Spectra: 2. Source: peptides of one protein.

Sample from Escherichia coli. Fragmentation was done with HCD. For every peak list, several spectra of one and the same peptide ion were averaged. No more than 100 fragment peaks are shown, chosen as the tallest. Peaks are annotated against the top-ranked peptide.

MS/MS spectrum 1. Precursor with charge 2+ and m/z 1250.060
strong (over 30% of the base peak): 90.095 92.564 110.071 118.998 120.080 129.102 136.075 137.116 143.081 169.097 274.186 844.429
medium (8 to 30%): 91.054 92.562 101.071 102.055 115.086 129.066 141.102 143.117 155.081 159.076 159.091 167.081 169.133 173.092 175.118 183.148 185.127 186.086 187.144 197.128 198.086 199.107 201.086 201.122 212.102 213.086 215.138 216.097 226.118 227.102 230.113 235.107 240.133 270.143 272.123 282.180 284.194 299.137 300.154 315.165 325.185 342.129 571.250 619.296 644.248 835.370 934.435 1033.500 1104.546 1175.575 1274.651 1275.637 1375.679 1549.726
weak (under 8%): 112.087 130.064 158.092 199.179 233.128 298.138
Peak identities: 175.118 (y1) | 619.296 (y5) | 835.370 (y7) | 934.435 (y8) | 1033.500 (y9) | 1104.546 (y10) | 1175.575 (y11) | 1274.651 (y12) | 1375.679 (y13) | 1549.726 (y15) | 143.081 (b2) | 272.123 (b3) | 158.092 (y1-NH3) | 115.086 (a2) | 300.154 (internal AEV) | 101.071 (Q immonium) | 102.055 (E immonium) | 112.087 (R-NH3 immonium) | 136.075 (Y immonium) | 1275.637 (y12 iso1)
Candidates:
* AAEVDDADYCATVAAVVSEQMQGR	99%

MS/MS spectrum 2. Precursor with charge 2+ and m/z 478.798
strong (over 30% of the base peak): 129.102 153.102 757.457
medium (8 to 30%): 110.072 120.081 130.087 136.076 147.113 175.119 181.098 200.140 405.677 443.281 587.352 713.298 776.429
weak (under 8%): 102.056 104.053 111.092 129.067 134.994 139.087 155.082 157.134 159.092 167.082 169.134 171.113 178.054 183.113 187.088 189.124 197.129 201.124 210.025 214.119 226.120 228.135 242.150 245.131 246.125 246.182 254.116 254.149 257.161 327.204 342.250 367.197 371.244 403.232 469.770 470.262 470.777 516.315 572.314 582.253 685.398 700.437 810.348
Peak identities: 175.119 (y1) | 403.232 (y3) | 516.315 (y4) | 587.352 (y5) | 700.437 (y6) | 757.457 (y7) | 443.281 (y8²⁺) | 200.140 (b2) | 257.161 (b3) | 183.113 (b2-NH3) | 242.150 (internal GIA) | 102.056 (E immonium)
Candidates:
* AKGIAIVER	99%

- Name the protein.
  Anaerobic ribonucleoside-triphosphate reductase (nrdD, P28903).

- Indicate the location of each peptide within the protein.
  AAEVDDADYCATVAAVVSEQMQGR (30-53), AKGIAIVER (515-523).

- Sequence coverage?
  5% of the sequence (33 out of 712 residues).